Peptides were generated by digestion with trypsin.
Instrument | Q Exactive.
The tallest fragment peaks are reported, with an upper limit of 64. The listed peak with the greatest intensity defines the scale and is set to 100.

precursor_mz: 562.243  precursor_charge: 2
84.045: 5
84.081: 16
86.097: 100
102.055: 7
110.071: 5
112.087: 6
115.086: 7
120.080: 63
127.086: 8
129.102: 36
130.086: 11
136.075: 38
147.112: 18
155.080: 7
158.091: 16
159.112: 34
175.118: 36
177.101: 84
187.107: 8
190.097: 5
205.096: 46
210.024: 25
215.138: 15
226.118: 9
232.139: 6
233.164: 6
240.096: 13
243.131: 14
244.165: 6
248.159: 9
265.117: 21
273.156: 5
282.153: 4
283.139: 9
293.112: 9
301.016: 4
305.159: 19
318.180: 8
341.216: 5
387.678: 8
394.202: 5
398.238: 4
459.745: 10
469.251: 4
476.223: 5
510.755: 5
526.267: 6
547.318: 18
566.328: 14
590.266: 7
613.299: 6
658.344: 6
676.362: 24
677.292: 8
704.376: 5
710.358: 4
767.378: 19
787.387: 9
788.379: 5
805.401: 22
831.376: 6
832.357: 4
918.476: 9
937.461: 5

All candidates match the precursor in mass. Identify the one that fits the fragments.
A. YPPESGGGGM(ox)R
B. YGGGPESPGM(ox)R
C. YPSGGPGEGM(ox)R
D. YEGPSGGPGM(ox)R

Final answer: D, YEGPSGGPGM(ox)R. b and y ions with a match: 1 for A, 2 for B, 1 for C and 7 for D.

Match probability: 98%
Peak identities: Y immonium 136.075; y1 175.118; a2 265.117; y9-CH4SO 767.378; y1-NH3 158.091; b2 293.112; y8 2+ 387.678; y7 677.292; y6 590.266; E immonium 102.055; y9 831.376; y6-CH4SO 526.267; R-NH3 immonium 112.087; y7-CH4SO 613.299; y4 476.223; E-H2O immonium 84.045; y5-CH4SO 469.251
Probably mixed in: GFLEEGNKTK [z=2] - y1 147.112; b2 205.096; y2 248.159; b3 318.180; y5 547.318; y7 805.401; y8 918.476